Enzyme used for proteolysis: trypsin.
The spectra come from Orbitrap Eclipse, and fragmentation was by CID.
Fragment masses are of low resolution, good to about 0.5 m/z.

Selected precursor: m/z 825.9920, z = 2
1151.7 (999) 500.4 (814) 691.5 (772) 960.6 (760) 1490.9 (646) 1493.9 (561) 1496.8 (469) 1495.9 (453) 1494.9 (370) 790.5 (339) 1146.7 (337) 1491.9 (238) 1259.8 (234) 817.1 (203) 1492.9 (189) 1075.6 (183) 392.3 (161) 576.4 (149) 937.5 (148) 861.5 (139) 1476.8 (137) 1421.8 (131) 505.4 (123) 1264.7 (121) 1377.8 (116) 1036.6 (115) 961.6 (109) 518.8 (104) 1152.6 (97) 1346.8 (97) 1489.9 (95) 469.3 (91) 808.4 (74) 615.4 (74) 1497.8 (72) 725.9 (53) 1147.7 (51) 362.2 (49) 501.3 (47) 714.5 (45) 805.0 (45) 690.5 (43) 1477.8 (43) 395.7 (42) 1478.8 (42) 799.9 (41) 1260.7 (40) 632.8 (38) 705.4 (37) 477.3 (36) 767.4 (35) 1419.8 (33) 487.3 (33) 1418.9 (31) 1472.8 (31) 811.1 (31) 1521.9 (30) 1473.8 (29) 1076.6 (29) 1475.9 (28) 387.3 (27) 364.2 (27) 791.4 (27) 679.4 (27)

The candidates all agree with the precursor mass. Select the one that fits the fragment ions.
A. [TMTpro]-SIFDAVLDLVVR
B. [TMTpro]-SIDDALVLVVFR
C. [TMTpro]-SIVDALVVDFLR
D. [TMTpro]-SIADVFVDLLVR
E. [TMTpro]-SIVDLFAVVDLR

D, [TMTpro]-SIADVFVDLLVR. How many b and y ions match? 10 for A, 5 for B, 7 for C, 20 for D and 5 for E.

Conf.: 99%
Explained peaks: y3 = 387.3; y4 = 500.4; y5 = 615.4; y6 = 714.5; y7 = 861.5; y8 = 960.6; y9 = 1075.6; y10 = 1146.7; y11 = 1259.8; b1 = 392.3; b2 = 505.4; b3 = 576.4; b4 = 691.5; b5 = 790.5; b6 = 937.5; b7 = 1036.6; b8 = 1151.7; b9 = 1264.7; b10 = 1377.8; b11 = 1476.8; b2-H2O = 487.3; a1 = 364.2; a2 = 477.3; parent-H2O++ = 817.1; y4 13C = 501.3; b5 13C = 791.4; y8 13C = 961.6; y9 13C = 1076.6; y10 13C = 1147.7; b8 13C = 1152.6; y11 13C = 1260.7; b11 13C = 1477.8